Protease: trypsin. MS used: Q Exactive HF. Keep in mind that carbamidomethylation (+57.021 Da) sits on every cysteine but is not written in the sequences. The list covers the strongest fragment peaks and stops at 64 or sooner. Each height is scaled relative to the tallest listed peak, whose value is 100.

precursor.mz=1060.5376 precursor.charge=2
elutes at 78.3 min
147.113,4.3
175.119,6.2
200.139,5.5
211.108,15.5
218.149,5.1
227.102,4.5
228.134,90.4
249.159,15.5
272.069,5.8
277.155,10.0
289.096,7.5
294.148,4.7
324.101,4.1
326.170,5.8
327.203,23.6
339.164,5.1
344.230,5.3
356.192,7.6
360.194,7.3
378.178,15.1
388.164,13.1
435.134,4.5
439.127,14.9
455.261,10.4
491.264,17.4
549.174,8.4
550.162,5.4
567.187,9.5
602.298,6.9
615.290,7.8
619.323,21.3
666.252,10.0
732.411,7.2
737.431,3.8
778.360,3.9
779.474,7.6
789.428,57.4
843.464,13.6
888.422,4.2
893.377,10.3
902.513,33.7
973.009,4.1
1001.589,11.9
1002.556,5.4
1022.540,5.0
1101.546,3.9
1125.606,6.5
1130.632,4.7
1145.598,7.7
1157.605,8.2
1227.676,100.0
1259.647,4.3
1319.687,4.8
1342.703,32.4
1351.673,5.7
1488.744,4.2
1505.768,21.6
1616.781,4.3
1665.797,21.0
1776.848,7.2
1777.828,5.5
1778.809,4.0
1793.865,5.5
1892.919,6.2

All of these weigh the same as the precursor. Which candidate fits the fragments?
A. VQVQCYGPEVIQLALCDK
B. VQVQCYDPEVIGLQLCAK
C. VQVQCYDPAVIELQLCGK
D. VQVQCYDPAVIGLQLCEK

Chosen: B (VQVQCYDPEVIGLQLCAK).

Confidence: 0.90
Fragment annotation:
  147.113 y_1
  200.139 a_2
  211.108 b_2-NH3
  218.149 y_2
  227.102 internal PE
  228.134 b_2
  289.096 internal QC
  324.101 internal CY
  326.170 internal PEV
  327.203 b_3
  356.192 internal QVQ
  378.178 y_3
  388.164 internal VQC
  439.127 internal CYD
  455.261 b_4
  491.264 y_4
  567.187 internal QCYD
  602.298 y_5-NH3
  615.290 b_5
  619.323 y_5
  732.411 y_6
  778.360 b_6
  789.428 y_7
  888.422 y_15-H2O²⁺
  893.377 b_7
  902.513 y_8
  1001.589 y_9
  1130.632 y_10
  1227.676 y_11
  1342.703 y_12
  1488.744 y_13-NH3
  1505.768 y_13
  1665.797 y_14
  1793.865 y_15
  1892.919 y_16